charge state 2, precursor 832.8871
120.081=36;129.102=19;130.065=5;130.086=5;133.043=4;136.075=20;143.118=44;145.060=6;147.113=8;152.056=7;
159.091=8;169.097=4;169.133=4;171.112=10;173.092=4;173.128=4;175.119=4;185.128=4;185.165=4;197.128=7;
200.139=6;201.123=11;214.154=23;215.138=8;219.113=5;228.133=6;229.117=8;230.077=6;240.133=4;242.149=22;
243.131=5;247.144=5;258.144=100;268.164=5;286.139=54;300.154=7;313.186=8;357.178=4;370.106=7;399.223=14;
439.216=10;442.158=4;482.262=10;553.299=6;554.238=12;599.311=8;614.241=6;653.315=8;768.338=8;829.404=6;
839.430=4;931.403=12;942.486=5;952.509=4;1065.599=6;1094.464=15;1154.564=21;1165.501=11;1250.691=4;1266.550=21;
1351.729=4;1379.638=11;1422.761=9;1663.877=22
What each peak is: y1 147.113, y3 439.216, y5 653.315, y6 768.338, y7 931.403, y8 1094.464, y9 1165.501, y10 1266.550, y11 1379.638, b2 286.139, b3 399.223, y1-H2O 129.102, y1-NH3 130.086, b4-H2O 482.262, b5-H2O 553.299, a1 145.060, a2 258.144, int. TA 173.092, int. LT-H2O 197.128, int. LT 215.138, int. YYD 442.158, immonium Y 136.075
Likeliest peptide: [Carbamidomethyl]-DLLTAYYDVDYEK 0.60; or D[Carbamidomethyl]LLTAYYDVDYEK 0.10; or other 0.30

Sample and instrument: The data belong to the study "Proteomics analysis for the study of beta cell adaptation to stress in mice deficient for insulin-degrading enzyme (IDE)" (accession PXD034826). Source species: Mus musculus. The sample: strain: NOD; material: pancreatic islets. The sample was digested using trypsin. Acquisition instrument: timsTOF. Peaks come from MaxQuant's processed lists, in which most multiply charged fragments are given as 1+.